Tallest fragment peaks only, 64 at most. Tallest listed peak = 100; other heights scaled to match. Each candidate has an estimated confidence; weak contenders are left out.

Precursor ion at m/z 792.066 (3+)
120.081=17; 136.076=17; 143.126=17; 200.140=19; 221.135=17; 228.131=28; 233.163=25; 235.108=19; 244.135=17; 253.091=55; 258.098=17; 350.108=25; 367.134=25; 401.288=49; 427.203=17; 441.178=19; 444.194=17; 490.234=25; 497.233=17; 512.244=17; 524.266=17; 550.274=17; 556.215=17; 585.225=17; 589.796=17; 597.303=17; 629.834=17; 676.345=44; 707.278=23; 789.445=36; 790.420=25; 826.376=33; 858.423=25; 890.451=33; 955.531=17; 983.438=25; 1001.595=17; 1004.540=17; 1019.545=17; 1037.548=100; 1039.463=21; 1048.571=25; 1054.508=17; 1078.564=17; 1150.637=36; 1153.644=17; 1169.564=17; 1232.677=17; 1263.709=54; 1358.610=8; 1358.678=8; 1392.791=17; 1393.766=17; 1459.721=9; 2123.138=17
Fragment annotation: 1037.548 -> y8 | 253.091 -> b2 | 1263.709 -> y10 | 401.288 -> y3 | 676.345 -> y5 | 1150.637 -> y9 | 789.445 -> y6 | 350.108 -> b3-NH3 | 367.134 -> b3 | 707.278 -> b6 | 120.081 -> imm F | 1004.540 -> y16²⁺ | 1019.545 -> y8-H2O
Interpretation: DHNPDQFKELIFTLC[Carbamidomethyl]DLIR [99%]
Modifications: carbamidomethylation on C15
Theoretical neutral mass: 2373.1787 Da
Matched intensity: 39%
Bond coverage: 9 of 18
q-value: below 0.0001
Protein: Enoyl-[acyl-carrier-protein] reductase, mitochondrial (MECR, A0A8D1Q9W1)
Position in protein: 370-388
Taxon: Sus scrofa
Stretches of unproven order: D1-H2, P4-Q6, F7-E9, F12-T13, C15-D16, L17-R19

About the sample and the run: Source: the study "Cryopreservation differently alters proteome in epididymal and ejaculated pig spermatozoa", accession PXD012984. Species of origin: Sus scrofa domesticus. Experimental condition: material: spermatozoa. Proteins were proteolysed with trypsin. Tandem mass spectra were obtained on TripleTOF 5600.